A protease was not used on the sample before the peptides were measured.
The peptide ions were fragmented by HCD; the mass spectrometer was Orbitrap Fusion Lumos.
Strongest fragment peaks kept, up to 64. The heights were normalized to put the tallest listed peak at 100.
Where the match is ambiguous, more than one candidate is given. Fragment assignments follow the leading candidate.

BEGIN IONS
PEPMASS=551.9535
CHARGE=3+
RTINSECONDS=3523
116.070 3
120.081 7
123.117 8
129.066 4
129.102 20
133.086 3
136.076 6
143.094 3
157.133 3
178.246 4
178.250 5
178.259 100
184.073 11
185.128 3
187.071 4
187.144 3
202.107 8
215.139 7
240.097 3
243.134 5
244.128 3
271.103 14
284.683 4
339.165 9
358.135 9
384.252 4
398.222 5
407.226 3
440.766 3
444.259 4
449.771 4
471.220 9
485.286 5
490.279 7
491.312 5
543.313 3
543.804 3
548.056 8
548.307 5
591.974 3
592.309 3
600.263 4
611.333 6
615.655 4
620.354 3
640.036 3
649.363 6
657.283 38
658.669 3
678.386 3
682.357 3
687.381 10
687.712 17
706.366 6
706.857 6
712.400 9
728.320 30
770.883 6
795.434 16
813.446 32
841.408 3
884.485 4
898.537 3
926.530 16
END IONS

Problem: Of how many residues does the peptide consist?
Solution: The peptide is 15 residues long.

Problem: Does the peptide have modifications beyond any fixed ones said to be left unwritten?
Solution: No, none to report.

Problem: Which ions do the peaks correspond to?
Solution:
ion	m/z
y2 +HD	271.103
y3 +S	358.135
y4 +L	471.220
y5 +E	600.263
y6 +G	657.283
y7 +A	728.320
y8 +L	841.408
y13^2	706.366
y14^2 +E	770.883
b2 +LE	243.134
b6	712.400
b7 +T	813.446
b7^2	407.226
b8 +L	926.530
b7-H2O	795.434
b7-H2O^2	398.222
b9-H2O^2	490.279
a2	215.139
a8	898.537
internal-AG	129.066
internal-LA-CO	157.133
internal-LA	185.128
internal-GE	187.071

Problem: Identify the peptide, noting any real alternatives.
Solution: LEERLATLAGELSHD 99%

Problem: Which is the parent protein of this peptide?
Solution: EMILIN-3 (EMILIN3, Q9NT22), residues 477 to 491.